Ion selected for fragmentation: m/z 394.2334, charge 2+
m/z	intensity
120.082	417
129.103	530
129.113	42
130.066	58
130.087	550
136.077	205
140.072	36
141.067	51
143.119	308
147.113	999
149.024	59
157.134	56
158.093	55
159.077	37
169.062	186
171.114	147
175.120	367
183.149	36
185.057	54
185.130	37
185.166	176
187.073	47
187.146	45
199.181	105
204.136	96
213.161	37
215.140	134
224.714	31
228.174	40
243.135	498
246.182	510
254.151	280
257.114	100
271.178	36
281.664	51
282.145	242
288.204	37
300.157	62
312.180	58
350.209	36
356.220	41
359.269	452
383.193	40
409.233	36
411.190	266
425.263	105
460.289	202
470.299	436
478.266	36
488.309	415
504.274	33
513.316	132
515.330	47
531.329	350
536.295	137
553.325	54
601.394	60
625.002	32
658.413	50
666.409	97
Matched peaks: y(1) +K (147.11); y(2) +V (246.18); y(3) +L (359.27); y(4) +E (488.31); y(5) +L (601.39); y(6) +G (658.41); b(2) +EG (187.07); b(3) +L (300.16); y(1)-H2O (129.10); y(1)-NH3 (130.09); y(4)-H2O (470.30); b(2)-H2O (169.06); b(3)-H2O (282.15); b(4)-H2O (411.19); a(2) (159.08); internal GL-CO (143.12); internal GL (171.11); internal LV-CO (185.17); internal LV (213.16); internal LE-CO (215.14); internal LE (243.14); internal LEL (356.22)
Peptide: EGLELVK (99%)
PTMs: none | Precursor error: +4.5 ppm | Bond coverage: 6 of 6 | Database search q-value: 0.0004 | Measured neutral mass: 786.452 Da | Residues the ladder does not order: none

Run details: Material from Arabidopsis thaliana was analysed. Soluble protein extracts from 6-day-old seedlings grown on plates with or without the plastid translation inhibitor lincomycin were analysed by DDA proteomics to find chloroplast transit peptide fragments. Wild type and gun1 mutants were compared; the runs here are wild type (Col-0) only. Protease for the digest: trypsin. Instrument used: Q Exactive.